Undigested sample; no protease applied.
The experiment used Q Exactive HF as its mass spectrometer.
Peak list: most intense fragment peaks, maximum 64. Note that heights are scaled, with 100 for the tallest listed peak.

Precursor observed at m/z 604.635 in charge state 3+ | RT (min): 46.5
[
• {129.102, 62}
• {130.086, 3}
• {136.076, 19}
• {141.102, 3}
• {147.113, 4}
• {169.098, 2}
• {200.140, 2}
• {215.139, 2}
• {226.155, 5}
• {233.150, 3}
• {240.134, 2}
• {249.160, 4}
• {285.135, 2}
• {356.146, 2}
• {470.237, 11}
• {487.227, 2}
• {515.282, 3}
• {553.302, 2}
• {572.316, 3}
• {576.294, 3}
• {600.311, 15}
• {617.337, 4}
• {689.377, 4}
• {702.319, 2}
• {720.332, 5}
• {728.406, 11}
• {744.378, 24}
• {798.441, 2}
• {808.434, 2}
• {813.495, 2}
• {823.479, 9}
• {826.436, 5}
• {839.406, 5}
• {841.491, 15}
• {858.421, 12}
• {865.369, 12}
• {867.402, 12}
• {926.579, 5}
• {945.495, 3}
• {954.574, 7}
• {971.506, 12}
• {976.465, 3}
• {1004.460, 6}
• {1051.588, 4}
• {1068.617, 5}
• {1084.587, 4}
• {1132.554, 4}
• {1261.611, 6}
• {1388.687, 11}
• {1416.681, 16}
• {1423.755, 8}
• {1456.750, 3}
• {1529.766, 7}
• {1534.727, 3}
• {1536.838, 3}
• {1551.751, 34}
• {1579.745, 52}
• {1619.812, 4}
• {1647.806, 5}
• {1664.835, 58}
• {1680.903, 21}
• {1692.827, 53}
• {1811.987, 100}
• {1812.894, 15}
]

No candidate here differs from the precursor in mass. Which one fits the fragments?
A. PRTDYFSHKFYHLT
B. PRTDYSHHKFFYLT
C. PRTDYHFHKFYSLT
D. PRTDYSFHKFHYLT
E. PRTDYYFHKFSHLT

Chosen: D (PRTDYSFHKFHYLT).

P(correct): 99%
What each peak is:
  136.076 immonium Y
  215.139 y2-H2O+
  233.150 y2+
  470.237 b4+
  576.294 internal-KFHY
  702.319 b6-H2O+
  720.332 b6+
  808.434 y6+
  839.406 a7+
  867.402 b7+
  945.495 y7+
  976.465 a8+
  1004.460 b8+
  1132.554 b9+
  1261.611 b10-H2O+
  1388.687 a11+
  1416.681 b11+
  1551.751 a12+
  1579.745 b12+
  1664.835 a13+
  1692.827 b13+
Apparently also in the isolation window: RDQSLKILNPEEIEK/3 at m/z 604.67, with y1+ 147.113, b4+ 487.227, b5+ 600.311, b6+ 728.406, y6+ 744.378, b7+ 841.491, y7+ 858.421, b8+ 954.574, y8+ 971.506, b9+ 1068.617, y9+ 1084.587, b12+ 1423.755, b13+ 1536.838